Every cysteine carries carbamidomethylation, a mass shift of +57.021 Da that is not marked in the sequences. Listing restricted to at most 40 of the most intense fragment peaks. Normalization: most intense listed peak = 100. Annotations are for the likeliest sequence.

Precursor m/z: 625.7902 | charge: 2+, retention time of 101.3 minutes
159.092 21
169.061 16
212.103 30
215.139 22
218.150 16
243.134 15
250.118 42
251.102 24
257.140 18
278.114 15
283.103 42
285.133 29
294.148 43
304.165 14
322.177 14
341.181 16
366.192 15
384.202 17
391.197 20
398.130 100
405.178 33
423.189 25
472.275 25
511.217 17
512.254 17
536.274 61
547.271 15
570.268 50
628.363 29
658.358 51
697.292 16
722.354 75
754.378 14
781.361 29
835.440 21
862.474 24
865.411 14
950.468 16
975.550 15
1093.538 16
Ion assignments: y2 +M(ox)K (294.148), y3 +E (423.189), y4 +L (536.274), y5 +W (722.354), y6 +L (835.440), y7 +D (950.468), y3-H2O (405.178), y4-CH4SO (472.275), y5-CH4SO (658.358), b2-H2O (169.061), b3-H2O (283.103), b4-H2O (398.130), b5-H2O (511.217), b6-H2O (697.292), internal LE-CO (215.139), internal LE (243.134), immonium W (159.092)
Possible sequences:
1. EGNDLWLEM(ox)K | very strong
Modified residues: oxidation on M9
Chemical formula: C54H83N13O19S
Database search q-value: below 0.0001
Source protein: ATP synthase subunit beta (atpD, O67828)
Position in protein: 199-208
Protein's organism: Aquifex aeolicus
Likely also present: HFVGEPNPNQLEMYAK, charge 3, m/z 625.30; its peaks: y2 (218.150), b2 (285.133), b3 (384.202), y4 (512.254), b5 (570.268), y6 (754.378), b7 (781.361), y9 (1093.538)

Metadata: The sample was sourced from Aquifex aeolicus. Experimental condition: strain: VF5; material: cells; medium: SME mineral medium with thiosulfate under H2/CO2; time: late exponential phase; extract: total protein extract (5% SDS), S-Trap digestion. The protease here was trypsin. Acquisition: HCD on Q Exactive.